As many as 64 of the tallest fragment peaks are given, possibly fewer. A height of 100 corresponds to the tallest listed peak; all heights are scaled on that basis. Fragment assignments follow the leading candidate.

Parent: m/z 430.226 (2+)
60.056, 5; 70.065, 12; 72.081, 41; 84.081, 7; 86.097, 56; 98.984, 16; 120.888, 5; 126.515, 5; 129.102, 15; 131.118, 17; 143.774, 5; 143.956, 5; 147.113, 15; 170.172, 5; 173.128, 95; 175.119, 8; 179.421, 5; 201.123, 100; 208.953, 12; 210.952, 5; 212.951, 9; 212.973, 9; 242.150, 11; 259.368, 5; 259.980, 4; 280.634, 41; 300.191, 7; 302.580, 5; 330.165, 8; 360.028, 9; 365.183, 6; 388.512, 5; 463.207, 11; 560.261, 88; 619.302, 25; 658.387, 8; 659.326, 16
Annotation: 70.065 (immonium P); 72.081 (immonium V); 173.128 (a2); 175.119 (y1); 201.123 (b2); 280.634 (y5++); 300.191 (b3); 330.165 (y6++); 463.207 (y4); 560.261 (y5); 659.326 (y6)
Proposed peptides: {"TVVPGC[+71.0371]GR": "90%"}
Modifications: propionamide on C6 | Elemental formula: C35H62N12O11S | Calculated mass: 858.4382 Da | Matched intensity: 61% | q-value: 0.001 | Protein: CD151 antigen (CD151, Q3ZBH3) | Measured neutral mass: 858.437 Da | Residues whose order the peaks leave open: T1-V2, G5-G7

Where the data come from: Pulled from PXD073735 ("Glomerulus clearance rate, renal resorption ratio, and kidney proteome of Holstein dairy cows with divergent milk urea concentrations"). The sample was obtained from Bos taurus. Sample conditions: strain: German Holstein; material: kidney cortex and medulla; medium: total mixed ration, 15% crude protein. Cleavage enzyme: trypsin. Tandem mass spectra were obtained on Q Exactive HF.